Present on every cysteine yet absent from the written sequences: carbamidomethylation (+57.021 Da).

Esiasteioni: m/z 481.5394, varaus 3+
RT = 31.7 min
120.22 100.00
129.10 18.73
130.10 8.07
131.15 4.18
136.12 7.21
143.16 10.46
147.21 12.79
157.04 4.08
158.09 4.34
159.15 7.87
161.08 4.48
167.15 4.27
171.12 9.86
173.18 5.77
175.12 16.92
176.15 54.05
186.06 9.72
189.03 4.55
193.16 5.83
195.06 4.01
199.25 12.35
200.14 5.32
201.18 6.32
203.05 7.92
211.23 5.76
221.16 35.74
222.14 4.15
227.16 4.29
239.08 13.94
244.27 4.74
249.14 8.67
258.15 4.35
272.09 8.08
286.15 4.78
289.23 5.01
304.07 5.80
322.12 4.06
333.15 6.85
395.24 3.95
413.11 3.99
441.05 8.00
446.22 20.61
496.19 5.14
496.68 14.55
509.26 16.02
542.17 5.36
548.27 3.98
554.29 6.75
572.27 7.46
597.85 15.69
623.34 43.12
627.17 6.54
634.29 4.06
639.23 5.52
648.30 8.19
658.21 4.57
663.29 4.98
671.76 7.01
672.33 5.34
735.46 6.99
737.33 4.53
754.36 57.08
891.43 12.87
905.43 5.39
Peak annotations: 175.12 -> y1, 289.23 -> y2, 509.26 -> y4, 623.34 -> y5, 754.36 -> y6, 891.43 -> y7, 446.22 -> y7++, 554.29 -> y9++, 597.85 -> y10++, 648.30 -> y11++, 249.14 -> b2, 496.19 -> b9++, 158.09 -> y1-NH3, 272.09 -> y2-NH3, 737.33 -> y6-NH3, 221.16 -> a2, 120.22 -> Imm-F, 136.12 -> Imm-Y
Top hit: FTSDTHMNGYNR, probability 99%
Elemental formula: C60H87N19O21S
Calculated monoisotopic mass: 1441.6045 Da
Explained intensity: 51%
Cleavages seen: 10 of 11
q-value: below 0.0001
Protein match: AP-2 complex subunit alpha (AB1Y20_018415, A0AB34JRK4)
Protein positions: 37-48
Observed mass: 1441.596 Da
Order not fixed by the main ion series: D4-T5

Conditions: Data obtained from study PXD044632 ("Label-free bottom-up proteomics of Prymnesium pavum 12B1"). Organism: Prymnesium parvum. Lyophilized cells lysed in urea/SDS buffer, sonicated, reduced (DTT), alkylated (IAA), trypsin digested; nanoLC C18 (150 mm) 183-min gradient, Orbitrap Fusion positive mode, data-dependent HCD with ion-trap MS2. Sample conditions: strain: 12B1; material: lyophilized cell pellet; extract: tryptic peptides (urea/SDS lysate). The enzyme used for digestion was trypsin. The spectra come from Orbitrap Fusion, and fragmentation was by HCD. MS2 resolution: low (0.5 m/z tolerance).